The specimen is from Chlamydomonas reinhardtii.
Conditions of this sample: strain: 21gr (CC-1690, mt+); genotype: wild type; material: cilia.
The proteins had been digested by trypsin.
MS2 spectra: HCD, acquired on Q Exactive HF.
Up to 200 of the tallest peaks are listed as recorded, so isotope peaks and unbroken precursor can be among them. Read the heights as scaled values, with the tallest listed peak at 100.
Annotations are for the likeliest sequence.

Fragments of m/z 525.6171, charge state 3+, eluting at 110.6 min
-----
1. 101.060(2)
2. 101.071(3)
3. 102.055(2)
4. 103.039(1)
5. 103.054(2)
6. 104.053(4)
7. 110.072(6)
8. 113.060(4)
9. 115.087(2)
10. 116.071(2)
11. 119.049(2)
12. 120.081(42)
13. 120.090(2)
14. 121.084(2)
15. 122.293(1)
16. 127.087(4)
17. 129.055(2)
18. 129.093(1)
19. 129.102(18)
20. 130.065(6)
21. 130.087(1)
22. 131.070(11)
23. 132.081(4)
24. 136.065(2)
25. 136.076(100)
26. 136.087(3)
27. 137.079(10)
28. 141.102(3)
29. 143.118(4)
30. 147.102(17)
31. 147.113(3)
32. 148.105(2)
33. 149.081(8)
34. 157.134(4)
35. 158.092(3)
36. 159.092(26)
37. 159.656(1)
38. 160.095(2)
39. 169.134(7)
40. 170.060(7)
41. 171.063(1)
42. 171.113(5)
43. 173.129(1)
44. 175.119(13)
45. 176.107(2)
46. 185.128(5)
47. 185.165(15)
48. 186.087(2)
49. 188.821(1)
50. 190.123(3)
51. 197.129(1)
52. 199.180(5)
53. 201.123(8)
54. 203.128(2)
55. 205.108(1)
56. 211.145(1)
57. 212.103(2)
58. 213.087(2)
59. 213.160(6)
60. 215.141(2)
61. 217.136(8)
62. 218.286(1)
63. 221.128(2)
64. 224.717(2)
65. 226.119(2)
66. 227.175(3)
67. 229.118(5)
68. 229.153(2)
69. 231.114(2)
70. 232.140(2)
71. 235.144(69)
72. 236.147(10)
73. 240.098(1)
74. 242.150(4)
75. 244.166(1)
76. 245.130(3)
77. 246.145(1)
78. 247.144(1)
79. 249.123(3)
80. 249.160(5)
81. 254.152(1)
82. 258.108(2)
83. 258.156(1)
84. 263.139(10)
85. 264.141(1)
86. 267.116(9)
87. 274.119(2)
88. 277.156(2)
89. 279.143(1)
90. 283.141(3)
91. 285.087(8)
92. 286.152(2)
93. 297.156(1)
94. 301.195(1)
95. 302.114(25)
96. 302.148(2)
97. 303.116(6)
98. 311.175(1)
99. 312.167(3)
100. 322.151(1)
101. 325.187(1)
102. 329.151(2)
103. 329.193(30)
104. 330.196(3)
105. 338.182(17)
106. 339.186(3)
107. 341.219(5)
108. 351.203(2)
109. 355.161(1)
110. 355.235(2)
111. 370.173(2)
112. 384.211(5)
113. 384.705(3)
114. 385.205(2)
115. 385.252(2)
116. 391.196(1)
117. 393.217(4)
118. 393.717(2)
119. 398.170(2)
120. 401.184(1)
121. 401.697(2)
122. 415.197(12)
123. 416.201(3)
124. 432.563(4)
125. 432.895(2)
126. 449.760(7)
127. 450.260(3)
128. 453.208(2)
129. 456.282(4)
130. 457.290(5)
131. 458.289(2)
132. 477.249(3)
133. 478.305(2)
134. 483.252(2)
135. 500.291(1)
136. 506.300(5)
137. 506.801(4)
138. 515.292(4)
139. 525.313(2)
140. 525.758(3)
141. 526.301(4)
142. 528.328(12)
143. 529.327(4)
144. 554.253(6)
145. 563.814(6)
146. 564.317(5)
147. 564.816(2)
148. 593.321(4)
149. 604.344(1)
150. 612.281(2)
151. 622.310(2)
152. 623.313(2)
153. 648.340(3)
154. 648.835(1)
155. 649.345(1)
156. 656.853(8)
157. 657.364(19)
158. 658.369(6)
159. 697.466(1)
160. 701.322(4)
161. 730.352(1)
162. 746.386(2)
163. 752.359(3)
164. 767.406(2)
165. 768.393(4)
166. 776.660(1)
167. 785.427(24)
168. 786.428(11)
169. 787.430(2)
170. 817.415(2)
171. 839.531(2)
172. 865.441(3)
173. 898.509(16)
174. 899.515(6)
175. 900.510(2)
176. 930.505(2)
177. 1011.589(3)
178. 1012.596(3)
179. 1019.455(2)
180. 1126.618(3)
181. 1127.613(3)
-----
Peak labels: y1 +R at 175.12 | y2 +G at 232.14 | y3 +P at 329.19 | y4 +K at 457.29 | y5 +A at 528.33 | y6 +E at 657.36 | y7 +Q at 785.43 | y7^2+ at 393.22 | y8 +I at 898.51 | y8^2+ at 449.76 | y9 +I at 1011.59 | y9^2+ at 506.30 | y10 +D at 1126.62 | y10^2+ at 563.81 | y11^2+ +W at 656.85 | b2 +YV at 263.14 | y1-NH3 at 158.09 | y3-NH3 at 312.17 | y7-H2O at 767.41 | y7-NH3 at 768.39 | y7-H2O^2+ at 384.21 | y7-NH3^2+ at 384.71 | y11-NH3^2+ at 648.34 | b2-H2O at 245.13 | a2 at 235.14 | internal II-CO at 199.18 | internal DI-CO at 201.12 | internal II at 227.18 | internal DI at 229.12 | internal QE-H2O at 240.10 | internal IQ at 242.15 | internal QE at 258.11 | internal WD-CO at 274.12 | internal WD at 302.11 | internal IIQ at 355.24 | internal VWD at 401.18 | internal WDI at 415.20 | Imm-Q at 101.07 | Imm-E at 102.06 | Imm-Y at 136.08 | Imm-W at 159.09 | Imm-Y iso1 at 137.08 | Imm-W iso1 at 160.10 | a2 iso1 at 236.15 | b2 iso1 at 264.14 | internal WD iso1 at 303.12 | y3 iso1 at 330.20 | y7-NH3^2+ iso1 at 385.21 | y7^2+ iso1 at 393.72 | internal WDI iso1 at 416.20 | y8^2+ iso1 at 450.26 | y4 iso1 at 458.29 | y9^2+ iso1 at 506.80 | y5 iso1 at 529.33 | y10^2+ iso1 at 564.32 | y10^2+ iso2 at 564.82 | y6 iso1 at 658.37 | y7 iso1 at 786.43 | y7 iso2 at 787.43 | y8 iso1 at 899.52 | y9 iso1 at 1012.60 | y10 iso1 at 1127.61
Suggested sequence: YVWDIIQEAKPGR, confident, 99%
Elemental formula: C73H111N19O20; Mass error: +2.7 ppm; Matched intensity: 57%; Backbone bonds with an ion: 11 of 12; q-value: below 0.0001; Protein's organism: Chlamydomonas reinhardtii; Measured neutral mass: 1573.829 Da